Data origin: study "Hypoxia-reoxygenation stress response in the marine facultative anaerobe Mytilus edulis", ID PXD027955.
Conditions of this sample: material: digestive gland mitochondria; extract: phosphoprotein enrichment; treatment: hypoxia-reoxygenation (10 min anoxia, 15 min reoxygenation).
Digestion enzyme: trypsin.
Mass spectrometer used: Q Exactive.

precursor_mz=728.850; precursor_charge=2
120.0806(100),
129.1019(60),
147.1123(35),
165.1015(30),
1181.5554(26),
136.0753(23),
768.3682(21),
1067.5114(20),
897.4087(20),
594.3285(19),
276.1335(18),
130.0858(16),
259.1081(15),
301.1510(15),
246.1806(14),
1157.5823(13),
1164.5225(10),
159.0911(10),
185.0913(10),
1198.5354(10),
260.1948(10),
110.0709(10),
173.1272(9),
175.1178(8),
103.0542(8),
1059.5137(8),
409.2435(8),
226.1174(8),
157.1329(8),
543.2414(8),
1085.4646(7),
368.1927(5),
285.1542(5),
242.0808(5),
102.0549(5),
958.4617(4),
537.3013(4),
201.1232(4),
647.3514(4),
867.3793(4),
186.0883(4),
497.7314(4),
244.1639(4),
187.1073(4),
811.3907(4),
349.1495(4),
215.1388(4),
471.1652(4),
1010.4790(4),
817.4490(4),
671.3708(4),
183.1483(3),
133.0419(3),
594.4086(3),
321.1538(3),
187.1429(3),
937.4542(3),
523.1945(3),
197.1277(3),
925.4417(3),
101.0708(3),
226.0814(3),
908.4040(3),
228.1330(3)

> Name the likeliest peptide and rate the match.
FQNGLEC[Propionamide]GGAYVK (confidence 0.90)

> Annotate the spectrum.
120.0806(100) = F immonium,
129.1019(60) = y1-H2O,
147.1123(35) = y1,
165.1015(30) = ?,
1181.5554(26) = y11,
136.0753(23) = Y immonium,
768.3682(21) = y7,
1067.5114(20) = y10,
897.4087(20) = y8,
594.3285(19) = y6,
276.1335(18) = b2,
130.0858(16) = y1-NH3,
259.1081(15) = b2-NH3,
301.1510(15) = ?,
246.1806(14) = y2,
1157.5823(13) = ?,
1164.5225(10) = y11-NH3,
159.0911(10) = ?,
185.0913(10) = ?,
1198.5354(10) = ?,
260.1948(10) = ?,
110.0709(10) = ?,
173.1272(9) = ?,
175.1178(8) = ?,
103.0542(8) = ?,
1059.5137(8) = ?,
409.2435(8) = y3,
226.1174(8) = ?,
157.1329(8) = ?,
543.2414(8) = ?,
1085.4646(7) = ?,
368.1927(5) = ?,
285.1542(5) = internal NGL,
242.0808(5) = ?,
102.0549(5) = E immonium,
958.4617(4) = ?,
537.3013(4) = y5,
201.1232(4) = ?,
647.3514(4) = ?,
867.3793(4) = ?,
186.0883(4) = internal GGA,
497.7314(4) = ?,
244.1639(4) = ?,
187.1073(4) = ?,
811.3907(4) = ?,
349.1495(4) = internal GGAY,
215.1388(4) = ?,
471.1652(4) = ?,
1010.4790(4) = ?,
817.4490(4) = ?,
671.3708(4) = ?,
183.1483(3) = ?,
133.0419(3) = ?,
594.4086(3) = ?,
321.1538(3) = ?,
187.1429(3) = ?,
937.4542(3) = ?,
523.1945(3) = ?,
197.1277(3) = ?,
925.4417(3) = ?,
101.0708(3) = Q immonium,
226.0814(3) = ?,
908.4040(3) = ?,
228.1330(3) = ?

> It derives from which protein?
CANX (MEDL_52461, A0A8S3U3S3), residues 165 to 177.

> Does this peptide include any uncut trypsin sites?
It has none.

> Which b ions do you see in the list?
b2.

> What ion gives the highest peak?
At m/z 120.0806: F immonium, corresponding to the immonium ion of phenylalanine.